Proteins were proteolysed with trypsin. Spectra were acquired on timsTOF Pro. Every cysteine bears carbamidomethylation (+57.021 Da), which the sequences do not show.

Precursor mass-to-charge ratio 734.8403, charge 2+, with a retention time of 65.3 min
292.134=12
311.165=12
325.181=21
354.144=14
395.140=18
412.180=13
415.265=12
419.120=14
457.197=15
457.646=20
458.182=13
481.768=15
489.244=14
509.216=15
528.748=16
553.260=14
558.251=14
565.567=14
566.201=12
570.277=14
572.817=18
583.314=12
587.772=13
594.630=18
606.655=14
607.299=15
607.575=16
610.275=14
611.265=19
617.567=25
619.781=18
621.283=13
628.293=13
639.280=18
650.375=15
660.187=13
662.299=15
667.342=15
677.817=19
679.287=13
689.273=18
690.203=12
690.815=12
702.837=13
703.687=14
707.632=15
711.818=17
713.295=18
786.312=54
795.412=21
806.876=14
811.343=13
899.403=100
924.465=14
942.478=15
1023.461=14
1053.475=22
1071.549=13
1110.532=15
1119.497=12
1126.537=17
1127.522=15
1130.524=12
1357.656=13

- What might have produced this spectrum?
  1. DVQNILM[+15.9949]YWDR, 0.99

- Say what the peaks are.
  457.197 b4 | 553.260 b5-NH3 | 570.277 b5 | 621.283 y4-H2O | 639.280 y4 | 702.837 precursor-CH4SO++ | 786.312 y5 | 899.403 y6 | 1126.537 y8